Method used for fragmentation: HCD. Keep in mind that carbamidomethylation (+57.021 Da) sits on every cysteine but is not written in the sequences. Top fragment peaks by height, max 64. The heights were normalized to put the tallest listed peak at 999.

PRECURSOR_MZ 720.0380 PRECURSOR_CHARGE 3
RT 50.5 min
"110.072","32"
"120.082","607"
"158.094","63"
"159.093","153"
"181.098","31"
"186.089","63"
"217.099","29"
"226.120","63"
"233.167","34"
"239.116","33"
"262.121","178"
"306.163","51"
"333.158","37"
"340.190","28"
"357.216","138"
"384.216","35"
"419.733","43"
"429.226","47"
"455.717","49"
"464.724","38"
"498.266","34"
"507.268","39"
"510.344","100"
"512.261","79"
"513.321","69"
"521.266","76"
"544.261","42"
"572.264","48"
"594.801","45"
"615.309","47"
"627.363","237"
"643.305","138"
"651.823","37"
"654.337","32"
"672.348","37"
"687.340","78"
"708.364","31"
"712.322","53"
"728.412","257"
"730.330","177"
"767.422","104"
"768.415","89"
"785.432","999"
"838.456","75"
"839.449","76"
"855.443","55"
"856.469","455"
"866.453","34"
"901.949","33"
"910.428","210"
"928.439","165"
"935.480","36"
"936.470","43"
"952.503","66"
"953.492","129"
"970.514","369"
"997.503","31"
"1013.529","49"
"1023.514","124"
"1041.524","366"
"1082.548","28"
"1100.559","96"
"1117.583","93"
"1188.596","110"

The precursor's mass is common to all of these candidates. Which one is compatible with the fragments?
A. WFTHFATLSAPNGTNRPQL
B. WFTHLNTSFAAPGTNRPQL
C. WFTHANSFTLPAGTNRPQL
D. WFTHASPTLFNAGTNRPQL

D, that is, WFTHASPTLFNAGTNRPQL. b and y ions that find a matching peak: 7 for A, 7 for B, 10 for C and 19 for D.

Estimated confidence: 99%
Assigned peaks: 785.432 y7 | 120.082 imm F | 856.469 y8 | 970.514 y9 | 1041.524 b9 | 728.412 y6 | 627.363 y5 | 910.428 b8-H2O | 262.121 int(FN) | 730.330 b6 | 928.439 b8 | 159.093 imm W | 357.216 y3 | 643.305 b5 | 953.492 y9-NH3 | 1023.514 b9-H2O | 1188.596 b10 | 767.422 y7-H2O | 1100.559 y10-NH3 | 1117.583 y10 | 512.261 b9-H2O++ | 687.340 b12++ | 839.449 y8-NH3 | 521.266 b9++ | 838.456 y8-H2O | 513.321 y4 | 952.503 y9-H2O | 226.120 int(PQ) | 186.089 int(NA) | 158.094 int(NA-CO) | 712.322 b6-H2O | 306.163 a2 | 1013.529 a9 | 455.717 b8-H2O++ | 572.264 b4 | 429.226 int(GTNR) | 615.309 a5 | 594.801 b10++ | 419.733 y8-H2O++ | 464.724 b8++ | 333.158 int(FNA) | 651.823 b11++ | 384.216 y7-H2O++ | 239.116 int(TH) | 110.072 imm H | 340.190 y3-NH3